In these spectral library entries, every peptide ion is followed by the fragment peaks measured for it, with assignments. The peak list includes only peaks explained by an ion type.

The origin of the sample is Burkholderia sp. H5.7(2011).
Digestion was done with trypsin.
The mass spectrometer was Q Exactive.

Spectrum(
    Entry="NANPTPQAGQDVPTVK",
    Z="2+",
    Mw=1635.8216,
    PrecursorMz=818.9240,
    peaks=[(129.103, 43, "y1-H2O"), (147.113, 11, "y1"), (158.093, 12, "a2"), (169.061, 11, "b2-NH3"), (171.113, 10, "internal-PT-CO"), (181.097, 6, "internal-PT-H2O"), (186.088, 62, "b2"), (199.108, 13, "internal-PT"), (212.103, 16, "internal-NP"), (226.118, 10, "internal-PQ"), (246.180, 5, "y2"), (272.133, 5, "a3"), (283.104, 13, "b3-NH3"), (297.155, 9, "internal-PQA"), (300.130, 31, "b3"), (313.151, 8, "internal-NPT"), (426.271, 5, "y4-H2O"), (444.282, 57, "y4"), (481.205, 8, "b5-NH3"), (498.230, 5, "b5"), (543.351, 19, "y5"), (561.794, 6, "y11-NH3^2+"), (570.307, 71, "y11^2+"), (597.264, 12, "internal-PQAGQD"), (620.828, 6, "y12^2+"), (660.353, 7, "y13-H2O^2+"), (669.355, 15, "y13^2+"), (726.371, 5, "y14^2+"), (810.407, 7, "prec-NH3^2+"), (843.459, 21, "y8"), (914.495, 22, "y9"), (1042.547, 5, "y10"), (1139.608, 100, "y11"), (1240.663, 9, "y12"), (1337.710, 53, "y13")]
)
Conf.: high, 99%

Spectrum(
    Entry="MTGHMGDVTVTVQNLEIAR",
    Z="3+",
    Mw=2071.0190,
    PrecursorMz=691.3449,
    peaks=[(159.077, 8, "internal-TG"), (173.129, 40, "internal-VT-CO"), (175.119, 33, "y1"), (183.113, 15, "internal-VT-H2O"), (201.124, 23, "internal-VT"), (228.135, 12, "internal-VQ"), (246.156, 18, "y2"), (329.181, 8, "internal-TVQ"), (359.241, 27, "y3"), (399.179, 6, "a4"), (413.233, 9, "y7-H2O^2+"), (427.176, 13, "b4"), (456.689, 12, "b9-H2O^2+"), (465.695, 10, "b9^2+"), (488.283, 38, "y4"), (513.785, 7, "y9-NH3^2+"), (556.746, 11, "b11-H2O^2+"), (557.244, 12, "b11-H2O^2+ 13C"), (558.217, 13, "b5"), (601.369, 29, "y5"), (698.386, 8, "y6-NH3"), (715.411, 71, "y6"), (730.263, 20, "b7"), (825.456, 10, "y7-H2O"), (826.448, 32, "y7-NH3"), (829.333, 33, "b8"), (843.470, 100, "y7"), (912.371, 49, "b9-H2O"), (930.382, 33, "b9"), (942.540, 36, "y8"), (1011.441, 10, "b10-H2O"), (1026.561, 28, "y9-NH3"), (1029.453, 11, "b10"), (1043.587, 46, "y9"), (1112.491, 22, "b11-H2O"), (1113.491, 22, "b11-H2O 13C")]
)
Conf.: high, 99%

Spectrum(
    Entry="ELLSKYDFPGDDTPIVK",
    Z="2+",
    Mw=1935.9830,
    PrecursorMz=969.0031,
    peaks=[(136.075, 7, "imm. Y"), (147.113, 34, "y1"), (183.150, 12, "internal-PI-CO"), (211.144, 17, "internal-PI"), (215.139, 57, "a2"), (216.134, 83, "internal-SK"), (243.133, 68, "b2"), (246.182, 27, "y2"), (329.218, 12, "internal-LSK"), (338.208, 9, "b3-H2O"), (356.217, 27, "b3"), (425.242, 10, "b4-H2O"), (456.318, 67, "y4"), (557.363, 40, "y5"), (672.390, 30, "y6"), (716.400, 9, "b6-H2O"), (717.389, 9, "b6-NH3"), (734.407, 14, "b6"), (941.487, 92, "y9"), (942.491, 100, "y9 13C"), (960.484, 43, "prec-NH3^2+"), (996.496, 9, "b8"), (1088.545, 39, "y10"), (1203.567, 33, "y11"), (1366.632, 34, "y12"), (1464.654, 12, "b13-NH3")]
)
Conf.: high, 99%

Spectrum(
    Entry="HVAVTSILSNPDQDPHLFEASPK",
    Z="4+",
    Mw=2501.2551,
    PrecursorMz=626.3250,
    peaks=[(173.129, 9, "internal-VT-CO"), (201.124, 14, "internal-VT"), (202.083, 16, "internal-SN"), (209.141, 20, "a2"), (213.087, 21, "internal-PD"), (226.155, 14, "y2-H2O"), (235.119, 32, "internal-PH"), (237.135, 33, "b2"), (244.166, 58, "y2"), (251.151, 13, "internal-HL"), (289.159, 10, "b6-H2O^2+"), (290.161, 11, "b3-H2O"), (308.172, 14, "b3"), (331.198, 15, "y3"), (341.145, 18, "internal-PDQ"), (345.701, 13, "b7-H2O^2+"), (402.237, 14, "y4"), (407.240, 28, "b4"), (456.173, 75, "internal-PDQD"), (464.750, 20, "y8^2+"), (490.279, 16, "b5-H2O"), (508.290, 14, "b5"), (513.276, 81, "y9^2+"), (531.275, 11, "y5"), (577.310, 74, "b6-H2O"), (595.321, 70, "b6"), (634.818, 11, "y11^2+"), (678.348, 33, "y6"), (680.414, 12, "a7"), (690.397, 70, "b7-H2O"), (695.352, 9, "internal-PHLFEA"), (708.405, 64, "b7"), (731.853, 15, "y13-H2O^2+"), (732.352, 19, "y13-NH3^2+"), (740.858, 100, "y13^2+"), (821.489, 14, "b8"), (890.511, 13, "b9-H2O"), (928.488, 11, "y8"), (1025.545, 87, "y9"), (1140.574, 16, "y10")]
)
Conf.: high, 99%